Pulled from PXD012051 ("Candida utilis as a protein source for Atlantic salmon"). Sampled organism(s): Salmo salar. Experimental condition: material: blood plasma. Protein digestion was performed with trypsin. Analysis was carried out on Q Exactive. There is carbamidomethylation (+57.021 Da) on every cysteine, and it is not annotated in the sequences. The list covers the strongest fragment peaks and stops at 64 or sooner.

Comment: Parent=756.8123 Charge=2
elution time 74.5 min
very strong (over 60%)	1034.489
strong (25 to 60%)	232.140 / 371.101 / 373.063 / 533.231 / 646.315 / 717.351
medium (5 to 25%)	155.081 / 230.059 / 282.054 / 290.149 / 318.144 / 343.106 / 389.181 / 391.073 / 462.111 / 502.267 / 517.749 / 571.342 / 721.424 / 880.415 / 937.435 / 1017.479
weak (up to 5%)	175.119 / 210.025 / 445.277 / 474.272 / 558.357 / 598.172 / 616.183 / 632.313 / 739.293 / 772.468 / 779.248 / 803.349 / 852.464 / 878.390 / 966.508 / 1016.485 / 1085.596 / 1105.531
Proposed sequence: CSCAPGYALGEDGR (prob. 99%)
Modified residues: only the fixed ones
Molecular formula: C60H93N19O23S2
Calculated monoisotopic mass: 1511.6133 Da
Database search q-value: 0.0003
Taxon: Salmo salar
Observed mass: 1511.610 Da
Order not fixed by the main ion series: C1-C3, G10-D12
Peak assignments: 175.119 (y1), 232.140 (y2), 533.231 (y5), 646.315 (y6), 717.351 (y7), 880.415 (y8), 937.435 (y9), 1034.489 (y10), 517.749 (y10++), 1105.531 (y11), 1016.485 (y10-H2O), 230.059 (b2-H2O), 155.081 (internal-PG), 318.144 (internal-PGY), 389.181 (internal-APGY), 502.267 (internal-PGYAL)